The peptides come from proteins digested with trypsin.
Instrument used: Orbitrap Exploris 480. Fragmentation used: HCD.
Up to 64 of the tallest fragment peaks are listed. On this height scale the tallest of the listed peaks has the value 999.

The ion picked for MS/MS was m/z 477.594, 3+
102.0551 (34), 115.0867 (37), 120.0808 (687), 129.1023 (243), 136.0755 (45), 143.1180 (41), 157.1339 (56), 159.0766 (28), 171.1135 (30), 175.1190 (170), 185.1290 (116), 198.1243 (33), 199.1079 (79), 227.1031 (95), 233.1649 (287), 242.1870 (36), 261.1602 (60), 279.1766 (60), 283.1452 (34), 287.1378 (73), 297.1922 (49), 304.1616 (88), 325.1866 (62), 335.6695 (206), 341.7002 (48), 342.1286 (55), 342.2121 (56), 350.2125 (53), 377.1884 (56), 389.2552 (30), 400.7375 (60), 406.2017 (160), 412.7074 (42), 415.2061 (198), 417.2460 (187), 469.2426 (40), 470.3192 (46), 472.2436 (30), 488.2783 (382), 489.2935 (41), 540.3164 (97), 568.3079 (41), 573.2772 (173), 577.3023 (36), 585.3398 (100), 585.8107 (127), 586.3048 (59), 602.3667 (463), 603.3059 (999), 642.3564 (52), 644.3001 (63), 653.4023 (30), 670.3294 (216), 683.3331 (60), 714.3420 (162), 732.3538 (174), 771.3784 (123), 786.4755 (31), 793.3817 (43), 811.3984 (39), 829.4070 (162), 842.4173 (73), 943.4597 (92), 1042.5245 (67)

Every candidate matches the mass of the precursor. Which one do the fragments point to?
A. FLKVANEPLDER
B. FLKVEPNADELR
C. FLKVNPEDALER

The answer is FLKVNPEDALER, option C. Number of matched b and y ions: 8 for A, 9 for B and 16 for C.

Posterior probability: 99%
Ions assigned: 102.0551 (immonium E); 120.0808 (immonium F); 175.1190 (y1); 199.1079 (int. PE-CO); 227.1031 (int. PE); 233.1649 (a2); 242.1870 (int. LK); 261.1602 (b2); 287.1378 (y2-NH3); 304.1616 (y2); 341.7002 (b6-NH3++); 342.1286 (int. PED); 342.2121 (int. KVN); 350.2125 (b6++); 389.2552 (b3); 406.2017 (y7-H2O++); 415.2061 (y7++); 417.2460 (y3); 472.2436 (b8++); 488.2783 (y4); 577.3023 (y10-NH3++); 585.3398 (b5-NH3); 585.8107 (y10++); 602.3667 (b5); 603.3059 (y5); 642.3564 (y11++); 714.3420 (y6-H2O); 732.3538 (y6); 811.3984 (y7-H2O); 829.4070 (y7); 1042.5245 (y9)
Apparently also in the isolation window: IATPPWDR, charge 2, m/z 478.25; its peaks: 185.1290 (b2); 573.2772 (y4); 670.3294 (y5); 771.3784 (y6); 842.4173 (y7)